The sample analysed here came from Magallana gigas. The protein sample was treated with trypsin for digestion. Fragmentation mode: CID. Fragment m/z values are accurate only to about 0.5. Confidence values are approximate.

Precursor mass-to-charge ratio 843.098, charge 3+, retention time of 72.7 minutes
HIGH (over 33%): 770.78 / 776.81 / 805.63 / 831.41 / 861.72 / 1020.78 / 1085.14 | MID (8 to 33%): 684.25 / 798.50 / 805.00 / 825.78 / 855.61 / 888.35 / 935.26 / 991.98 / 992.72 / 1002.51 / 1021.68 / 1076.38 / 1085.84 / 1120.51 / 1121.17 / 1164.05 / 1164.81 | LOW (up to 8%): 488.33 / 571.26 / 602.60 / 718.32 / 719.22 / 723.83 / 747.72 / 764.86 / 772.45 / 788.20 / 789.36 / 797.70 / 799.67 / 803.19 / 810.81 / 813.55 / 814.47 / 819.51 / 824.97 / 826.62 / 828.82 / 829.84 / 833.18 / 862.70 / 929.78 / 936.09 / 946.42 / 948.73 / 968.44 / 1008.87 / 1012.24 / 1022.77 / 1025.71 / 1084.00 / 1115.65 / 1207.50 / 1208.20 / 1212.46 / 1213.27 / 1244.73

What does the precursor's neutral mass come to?
Mass (neutral) 2526.272 Da, computed as (m/z − 1.00728) × 3.

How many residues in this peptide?
Residue count: 23.

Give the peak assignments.
776.81: y13^2 or y21^3 | 789.36: b8-NH3 | 805.00: y14^2 | 861.72: y15^2 or y7 | 935.26: y16^2 | 991.98: y17^2 | 1020.78: y18^2 | 1076.38: y19-H2O^2 or y19-NH3^2 | 1085.14: y19^2 | 1120.51: y20^2 | 1164.05: y21^2

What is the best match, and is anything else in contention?
- LSSAEGNFLGDYALVENLETTKR: 99%

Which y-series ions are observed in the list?
y14, y16, y17, y18, y19, y20 and y21.

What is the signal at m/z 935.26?
m/z 935.26 represents y16^2, namely the last 16 residues (FLGDYALVENLETTKR), charge 2+.